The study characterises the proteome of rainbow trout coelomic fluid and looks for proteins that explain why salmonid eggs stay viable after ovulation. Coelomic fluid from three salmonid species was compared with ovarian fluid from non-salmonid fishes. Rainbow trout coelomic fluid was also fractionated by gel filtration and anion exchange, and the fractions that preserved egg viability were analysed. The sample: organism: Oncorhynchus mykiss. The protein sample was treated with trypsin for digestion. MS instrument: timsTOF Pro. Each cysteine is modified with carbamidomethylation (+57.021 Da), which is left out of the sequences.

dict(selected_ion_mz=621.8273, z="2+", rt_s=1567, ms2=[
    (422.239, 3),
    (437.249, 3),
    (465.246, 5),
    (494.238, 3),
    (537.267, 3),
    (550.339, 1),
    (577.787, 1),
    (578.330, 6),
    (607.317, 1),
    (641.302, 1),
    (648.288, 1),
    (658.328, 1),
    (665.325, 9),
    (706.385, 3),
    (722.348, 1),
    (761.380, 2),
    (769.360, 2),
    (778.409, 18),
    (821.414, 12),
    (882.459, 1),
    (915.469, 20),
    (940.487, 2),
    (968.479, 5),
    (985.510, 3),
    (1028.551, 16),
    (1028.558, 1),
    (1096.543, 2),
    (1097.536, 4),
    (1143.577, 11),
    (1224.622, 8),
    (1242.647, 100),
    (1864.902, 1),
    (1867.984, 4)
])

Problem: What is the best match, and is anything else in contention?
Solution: VDLHLQDFQK
Reliability: near certain, 99%
Also possible: none

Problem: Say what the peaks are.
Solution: [(422.239, "y3"), (437.249, "a4"), (465.246, "b4"), (494.238, "HLQD internal"), (537.267, "y4"), (578.330, "b5"), (665.325, "y5"), (706.385, "b6"), (761.380, "y6-NH3"), (778.409, "y6"), (821.414, "b7"), (915.469, "y7"), (940.487, "a8"), (968.479, "b8"), (1028.551, "y8"), (1096.543, "b9"), (1143.577, "y9"), (1242.647, "parent")]

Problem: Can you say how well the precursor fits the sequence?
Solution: The calculated value is m/z 621.8275, and the resulting error is -0.3 ppm.